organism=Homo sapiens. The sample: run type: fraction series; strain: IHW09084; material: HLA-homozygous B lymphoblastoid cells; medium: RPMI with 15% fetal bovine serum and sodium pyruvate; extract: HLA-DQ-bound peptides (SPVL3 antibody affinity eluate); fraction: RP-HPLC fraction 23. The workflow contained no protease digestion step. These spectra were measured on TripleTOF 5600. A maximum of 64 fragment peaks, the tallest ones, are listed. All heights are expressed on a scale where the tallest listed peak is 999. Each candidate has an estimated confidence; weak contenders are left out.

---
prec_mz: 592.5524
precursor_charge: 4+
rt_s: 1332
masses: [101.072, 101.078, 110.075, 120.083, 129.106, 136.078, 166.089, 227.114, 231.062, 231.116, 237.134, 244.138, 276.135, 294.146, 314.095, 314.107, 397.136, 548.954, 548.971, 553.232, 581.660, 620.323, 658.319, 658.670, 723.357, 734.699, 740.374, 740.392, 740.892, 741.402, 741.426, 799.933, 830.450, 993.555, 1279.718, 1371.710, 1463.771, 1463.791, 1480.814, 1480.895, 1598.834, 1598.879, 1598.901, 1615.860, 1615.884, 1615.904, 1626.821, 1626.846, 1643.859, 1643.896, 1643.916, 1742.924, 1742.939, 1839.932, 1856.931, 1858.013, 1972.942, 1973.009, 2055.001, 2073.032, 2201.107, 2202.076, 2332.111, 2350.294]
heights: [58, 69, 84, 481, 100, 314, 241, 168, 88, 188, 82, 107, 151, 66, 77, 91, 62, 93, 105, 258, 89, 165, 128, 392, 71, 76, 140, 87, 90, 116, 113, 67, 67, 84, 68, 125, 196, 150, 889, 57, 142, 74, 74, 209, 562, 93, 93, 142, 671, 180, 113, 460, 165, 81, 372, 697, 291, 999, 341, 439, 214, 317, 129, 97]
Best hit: SRPGRGEPRFIAVGYVDDTQF
Confidence: fairly confident
Close rivals: none close
Modifications: none | Calculated monoisotopic mass: 2366.1767 Da | Mass error: +1.6 ppm | Bonds covered: 8 of 20 | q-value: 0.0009 | From protein: HLA class I histocompatibility antigen, A alpha chain (HLA-A, P04439) | Residues: 37-57 | Order taken from the database: S1-R2, P3-E7, P8-G14
Fragment ions:
  1973.01 b18
  1480.81 b14
  1643.86 b15
  1615.88 a15
  120.08 immonium F
  2202.08 b20
  136.08 immonium Y
  166.09 y1
  227.11 b2-NH3
  1742.94 b16
  276.14 y2-H2O
  1463.79 b14-NH3
  1626.85 b15-NH3
  740.37 b7
  244.14 b2
  581.66 b16 3+
  1839.93 b17-H2O
  734.70 b20 3+
  723.36 b7-NH3
  294.15 y2
  101.07 immonium Q